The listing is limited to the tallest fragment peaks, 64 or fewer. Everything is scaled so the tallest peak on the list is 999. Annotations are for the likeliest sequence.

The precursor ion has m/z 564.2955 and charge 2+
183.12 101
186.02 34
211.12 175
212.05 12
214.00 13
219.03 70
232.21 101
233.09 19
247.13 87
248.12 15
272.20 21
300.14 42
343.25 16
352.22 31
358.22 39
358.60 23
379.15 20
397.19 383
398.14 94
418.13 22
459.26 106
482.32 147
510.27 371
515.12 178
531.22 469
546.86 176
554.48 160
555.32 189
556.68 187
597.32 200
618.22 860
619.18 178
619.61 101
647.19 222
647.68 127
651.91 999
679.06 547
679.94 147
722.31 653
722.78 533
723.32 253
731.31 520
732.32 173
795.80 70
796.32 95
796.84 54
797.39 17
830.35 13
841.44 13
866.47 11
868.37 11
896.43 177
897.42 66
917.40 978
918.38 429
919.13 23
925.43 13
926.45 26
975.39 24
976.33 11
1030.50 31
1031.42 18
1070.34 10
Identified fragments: a2 (183.12), b2 (211.12), y2 (232.21), b3-H2O (379.15), b3 (397.19), b3 isotope (398.14), y8++ (459.26), a4 (482.32), b4 (510.27), y5 (531.22), precursor-H2O++ (555.32), b5 (597.32), y6 (618.22), y6 isotope (619.18), y7 (731.31), y7 isotope (732.32), b8 (896.43), b8 isotope (897.42), y8 (917.40), y8 isotope (918.38), y9 (1030.50), y9 isotope (1031.42)
Potential peptides: {"PLWISPSDGR": 0.99}
Modified residues: none | Chemical formula: C51H78N14O15 | Calculated monoisotopic mass: 1126.5771 Da | Error: -0.6 ppm | Matched intensity: 53% | Species: Saccharomyces cerevisiae | Stretches of unproven order: P6-D8, G9-R10

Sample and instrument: Sampled organism(s): Saccharomyces cerevisiae. Conditions of this sample: material: Rad3-protein A immunoprecipitate (TFIIH) from whole-cell extract; medium: CSM minus leucine; extract: IgG pull-down, TEV elution, trypsin digest. The peptides come from proteins digested with trypsin. Source instrument: Orbitrap Eclipse. Fragments were measured at unit resolution, so match them within 0.5 m/z.